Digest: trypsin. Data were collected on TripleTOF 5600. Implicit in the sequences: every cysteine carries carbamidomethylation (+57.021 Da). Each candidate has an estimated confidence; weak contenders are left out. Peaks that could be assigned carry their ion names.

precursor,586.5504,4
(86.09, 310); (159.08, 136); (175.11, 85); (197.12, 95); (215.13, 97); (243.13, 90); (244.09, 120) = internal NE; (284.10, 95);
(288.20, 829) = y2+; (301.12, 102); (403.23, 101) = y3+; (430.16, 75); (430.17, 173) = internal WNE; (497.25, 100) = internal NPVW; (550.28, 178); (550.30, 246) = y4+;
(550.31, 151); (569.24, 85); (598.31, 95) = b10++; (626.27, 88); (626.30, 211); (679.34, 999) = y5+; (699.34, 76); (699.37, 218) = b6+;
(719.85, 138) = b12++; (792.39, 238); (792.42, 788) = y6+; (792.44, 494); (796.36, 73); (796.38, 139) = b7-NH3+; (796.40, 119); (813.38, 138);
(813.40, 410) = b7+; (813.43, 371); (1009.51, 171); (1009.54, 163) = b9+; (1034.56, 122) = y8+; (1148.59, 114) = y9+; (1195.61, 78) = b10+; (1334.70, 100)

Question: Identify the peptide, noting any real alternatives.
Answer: KVDNELNPVWNEILEFDLR
Estimated probability: 99%

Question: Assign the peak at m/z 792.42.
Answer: m/z 792.42 is labelled y6+, which refers to the last 6 residues (LEFDLR), charge 1+.

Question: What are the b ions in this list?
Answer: b6, b7, b9, b10 and b12.

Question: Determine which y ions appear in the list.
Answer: y2, y3, y4, y5, y6, y8 and y9.